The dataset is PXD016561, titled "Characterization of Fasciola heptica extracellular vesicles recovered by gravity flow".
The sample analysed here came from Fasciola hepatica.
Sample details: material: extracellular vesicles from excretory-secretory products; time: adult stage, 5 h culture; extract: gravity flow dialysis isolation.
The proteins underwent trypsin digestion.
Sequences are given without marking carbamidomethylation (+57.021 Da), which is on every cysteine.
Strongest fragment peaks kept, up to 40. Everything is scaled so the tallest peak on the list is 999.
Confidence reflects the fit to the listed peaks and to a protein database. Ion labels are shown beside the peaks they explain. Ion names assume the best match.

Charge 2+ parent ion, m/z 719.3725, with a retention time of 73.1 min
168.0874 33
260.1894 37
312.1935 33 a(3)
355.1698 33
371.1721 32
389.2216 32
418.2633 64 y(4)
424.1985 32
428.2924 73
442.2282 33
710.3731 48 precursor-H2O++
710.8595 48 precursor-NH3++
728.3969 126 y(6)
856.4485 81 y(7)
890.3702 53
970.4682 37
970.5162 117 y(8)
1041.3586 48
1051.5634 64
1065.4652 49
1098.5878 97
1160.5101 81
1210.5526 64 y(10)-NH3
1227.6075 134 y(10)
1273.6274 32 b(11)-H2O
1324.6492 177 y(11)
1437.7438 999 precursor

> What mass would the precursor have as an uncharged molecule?
1436.730 Da = 2 × (m/z − 1.00728).

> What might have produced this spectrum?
{"LPEQNQYFASIK": "99%"}

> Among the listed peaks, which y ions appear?
y4, y6, y7, y8, y10 and y11.

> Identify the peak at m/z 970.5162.
m/z 970.5162 is y(8): the last 8 residues (NQYFASIK), charge 1+.

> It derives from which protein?
Leishmanolysin-like peptidase (D915_007678, A0A4E0R0T4), residues 449 to 460.